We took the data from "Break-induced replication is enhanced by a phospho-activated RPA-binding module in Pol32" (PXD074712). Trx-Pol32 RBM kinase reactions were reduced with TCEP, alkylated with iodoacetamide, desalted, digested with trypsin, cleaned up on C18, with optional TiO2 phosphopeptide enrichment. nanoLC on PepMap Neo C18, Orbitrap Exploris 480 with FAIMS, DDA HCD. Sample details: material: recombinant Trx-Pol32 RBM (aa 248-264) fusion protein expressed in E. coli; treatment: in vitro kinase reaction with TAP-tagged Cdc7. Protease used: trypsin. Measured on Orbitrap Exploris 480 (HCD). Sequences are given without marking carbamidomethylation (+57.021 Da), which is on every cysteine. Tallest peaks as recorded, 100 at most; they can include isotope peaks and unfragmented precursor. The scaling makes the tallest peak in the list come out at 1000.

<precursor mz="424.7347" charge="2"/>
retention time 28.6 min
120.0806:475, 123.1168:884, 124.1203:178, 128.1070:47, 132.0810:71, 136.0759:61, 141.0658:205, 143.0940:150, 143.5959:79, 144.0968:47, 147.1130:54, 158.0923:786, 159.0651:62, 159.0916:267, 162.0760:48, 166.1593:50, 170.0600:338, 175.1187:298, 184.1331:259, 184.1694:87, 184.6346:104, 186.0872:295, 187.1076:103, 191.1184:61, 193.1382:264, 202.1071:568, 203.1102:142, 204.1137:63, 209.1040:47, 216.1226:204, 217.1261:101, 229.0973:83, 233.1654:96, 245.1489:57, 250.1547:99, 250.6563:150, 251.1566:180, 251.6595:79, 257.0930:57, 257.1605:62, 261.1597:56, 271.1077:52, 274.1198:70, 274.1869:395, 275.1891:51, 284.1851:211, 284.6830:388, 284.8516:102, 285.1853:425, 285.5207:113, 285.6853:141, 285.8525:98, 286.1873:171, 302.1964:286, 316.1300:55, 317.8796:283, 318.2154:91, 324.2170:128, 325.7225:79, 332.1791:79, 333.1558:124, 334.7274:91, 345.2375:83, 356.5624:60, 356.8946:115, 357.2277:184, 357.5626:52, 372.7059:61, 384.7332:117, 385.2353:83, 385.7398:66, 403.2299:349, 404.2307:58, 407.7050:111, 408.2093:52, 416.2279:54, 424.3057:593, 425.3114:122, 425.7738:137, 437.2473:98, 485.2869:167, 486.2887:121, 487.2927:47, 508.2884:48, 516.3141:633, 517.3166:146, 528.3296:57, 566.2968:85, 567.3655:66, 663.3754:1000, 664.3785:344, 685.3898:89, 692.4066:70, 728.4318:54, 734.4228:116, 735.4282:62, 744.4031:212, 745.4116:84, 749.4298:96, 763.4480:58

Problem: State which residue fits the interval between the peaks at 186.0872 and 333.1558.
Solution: The gap amounts to 147.0686; the matching residue is phenylalanine (F) at residue mass 147.0684.

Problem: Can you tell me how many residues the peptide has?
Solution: It has 7 residues.

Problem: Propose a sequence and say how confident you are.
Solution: NAFLEVR
Estimated probability: 99%
Lower-ranked matches: none in contention

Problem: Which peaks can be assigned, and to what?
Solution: 120.0806 is immonium F | 158.0923 is a2 | 175.1187 is y1 | 186.0872 is b2 | 257.1605 is y2-NH3 | 274.1869 is y2 | 275.1891 is y2 isotope | 316.1300 is b3-NH3 | 333.1558 is b3 | 403.2299 is y3 | 404.2307 is y3 isotope | 516.3141 is y4 | 517.3166 is y4 isotope | 663.3754 is y5 | 664.3785 is y5 isotope | 734.4228 is y6 | 735.4282 is y6 isotope

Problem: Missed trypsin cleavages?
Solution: No.

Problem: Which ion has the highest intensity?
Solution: The ion y5 accounts for m/z 663.3754: the last 5 residues (FLEVR), charge 1+.

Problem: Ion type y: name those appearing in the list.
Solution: y1, y2, y3, y4, y5 and y6.